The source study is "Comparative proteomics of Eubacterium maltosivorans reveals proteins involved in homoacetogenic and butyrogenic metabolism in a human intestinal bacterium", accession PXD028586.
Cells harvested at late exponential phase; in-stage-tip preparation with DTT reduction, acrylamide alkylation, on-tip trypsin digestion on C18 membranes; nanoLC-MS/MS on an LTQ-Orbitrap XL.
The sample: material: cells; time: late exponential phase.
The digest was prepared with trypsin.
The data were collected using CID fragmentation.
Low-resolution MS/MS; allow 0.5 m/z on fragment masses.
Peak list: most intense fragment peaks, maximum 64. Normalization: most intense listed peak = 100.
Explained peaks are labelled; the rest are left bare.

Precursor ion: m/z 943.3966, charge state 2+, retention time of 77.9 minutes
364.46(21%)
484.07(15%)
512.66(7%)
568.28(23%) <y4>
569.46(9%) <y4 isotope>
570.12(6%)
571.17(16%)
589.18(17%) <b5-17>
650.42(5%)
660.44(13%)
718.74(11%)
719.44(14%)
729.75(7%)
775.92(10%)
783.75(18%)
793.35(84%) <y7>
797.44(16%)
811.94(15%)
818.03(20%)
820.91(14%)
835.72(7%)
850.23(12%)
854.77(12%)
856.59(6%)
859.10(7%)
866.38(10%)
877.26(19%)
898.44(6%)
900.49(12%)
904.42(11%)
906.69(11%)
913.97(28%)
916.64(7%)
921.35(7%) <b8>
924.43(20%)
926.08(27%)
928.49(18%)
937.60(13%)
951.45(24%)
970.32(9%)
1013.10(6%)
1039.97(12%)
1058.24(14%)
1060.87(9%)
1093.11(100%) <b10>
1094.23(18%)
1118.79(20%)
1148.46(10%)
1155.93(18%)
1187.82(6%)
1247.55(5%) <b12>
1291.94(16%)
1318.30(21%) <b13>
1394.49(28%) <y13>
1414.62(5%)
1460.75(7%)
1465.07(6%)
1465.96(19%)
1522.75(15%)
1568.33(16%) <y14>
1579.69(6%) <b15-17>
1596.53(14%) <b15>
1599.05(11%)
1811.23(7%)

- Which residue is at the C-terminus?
  Arginine, R.

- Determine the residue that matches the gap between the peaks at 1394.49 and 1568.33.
  With a residue mass of 174.05, cysteine (C) with propionamide matches the gap of 173.84.

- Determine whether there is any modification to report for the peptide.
  Yes, the peptide carries propionamide on C4.

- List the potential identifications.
  1. FVAC[Propionamide]NADEGDPGAFMDR (0.99)

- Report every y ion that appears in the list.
  y4, y7, y13 and y14.

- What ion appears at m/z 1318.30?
  The peak at m/z 1318.30 is b13: the first 13 residues (FVACNADEGDPGA), charge 1+.

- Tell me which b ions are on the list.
  b8, b10, b12, b13 and b15.